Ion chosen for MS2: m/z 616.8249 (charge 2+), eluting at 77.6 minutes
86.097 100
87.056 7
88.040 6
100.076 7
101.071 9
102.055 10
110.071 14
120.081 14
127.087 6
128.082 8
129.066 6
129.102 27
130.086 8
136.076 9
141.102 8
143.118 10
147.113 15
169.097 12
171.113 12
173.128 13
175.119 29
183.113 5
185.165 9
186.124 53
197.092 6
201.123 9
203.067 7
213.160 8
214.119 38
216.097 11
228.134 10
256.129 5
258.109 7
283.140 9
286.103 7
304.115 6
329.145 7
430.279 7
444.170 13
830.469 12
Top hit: SDTVNSLVLER
Match confidence: tentative
Annotation:
L/I immonium 86.10
y1+ 175.12
y7+ 830.47
E immonium 102.06
b3-H2O+ 286.10
b2+ 203.07
N immonium 87.06
D immonium 88.04
b3+ 304.12

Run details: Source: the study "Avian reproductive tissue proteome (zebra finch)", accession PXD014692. The origin of the sample is Taeniopygia guttata. Sample conditions: run type: fraction series; extract: RIPA buffer protein extract, SDS-PAGE in-gel tryptic digest. The enzyme used for digestion was trypsin. Spectra from Q Exactive, fragmentation method HCD.